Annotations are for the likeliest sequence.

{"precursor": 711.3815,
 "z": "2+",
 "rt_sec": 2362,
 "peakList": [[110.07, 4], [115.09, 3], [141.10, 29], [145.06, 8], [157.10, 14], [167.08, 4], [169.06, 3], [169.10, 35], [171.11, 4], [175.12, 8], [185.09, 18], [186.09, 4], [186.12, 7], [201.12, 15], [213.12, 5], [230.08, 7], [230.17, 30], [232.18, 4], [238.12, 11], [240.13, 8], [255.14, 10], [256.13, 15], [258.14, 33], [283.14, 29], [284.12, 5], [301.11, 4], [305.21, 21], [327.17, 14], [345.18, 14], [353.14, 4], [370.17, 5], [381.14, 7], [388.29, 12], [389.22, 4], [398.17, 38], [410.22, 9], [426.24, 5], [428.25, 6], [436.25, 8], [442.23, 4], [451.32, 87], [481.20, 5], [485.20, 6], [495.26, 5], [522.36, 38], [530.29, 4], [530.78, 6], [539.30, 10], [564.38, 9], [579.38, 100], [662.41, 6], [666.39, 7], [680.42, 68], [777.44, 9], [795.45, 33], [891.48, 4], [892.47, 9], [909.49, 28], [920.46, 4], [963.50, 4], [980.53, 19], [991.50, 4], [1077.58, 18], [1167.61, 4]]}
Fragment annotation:
451.32: y1
522.36: y2
579.38: y3
680.42: y4
795.45: y5
909.49: y6
980.53: y7
1077.58: y8
539.30: y8++
145.06: b2
258.14: b3
345.18: b4
442.23: b5
662.41: y4-H2O
777.44: y5-H2O
891.48: y6-H2O
892.47: y6-NH3
963.50: y7-NH3
530.29: y8-H2O++
530.78: y8-NH3++
240.13: b3-H2O
327.17: b4-H2O
495.26: b6-H2O
141.10: internal-PA-CO
157.10: internal-SP-CO
167.08: internal-SP-H2O
169.10: internal-PA
171.11: internal-GL
185.09: internal-SP
186.09: internal-AN
201.12: internal-LS
230.08: internal-ND
238.12: internal-SPA-H2O
256.13: internal-SPA
283.14: internal-PAN
301.11: internal-AND
370.17: internal-SPAN
398.17: internal-PAND
305.21: whole tag
Putative peptide: SGLSPANDTGAK[+304.2071] (99%)
Molecular formula: C53[13C]7H101N15[15N]2O22; Theoretical neutral mass: 1420.7483 Da; Error: +0.1 ppm; Bonds covered: 10 of 11; Species: Mus musculus; Order taken from the database: S1-G2

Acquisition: Species of origin: Mus musculus. Sample details: material: chondrocytes; extract: total protein (unenriched); fraction: 02. Protein cleavage by trypsin. Spectrometer: Orbitrap Fusion Lumos.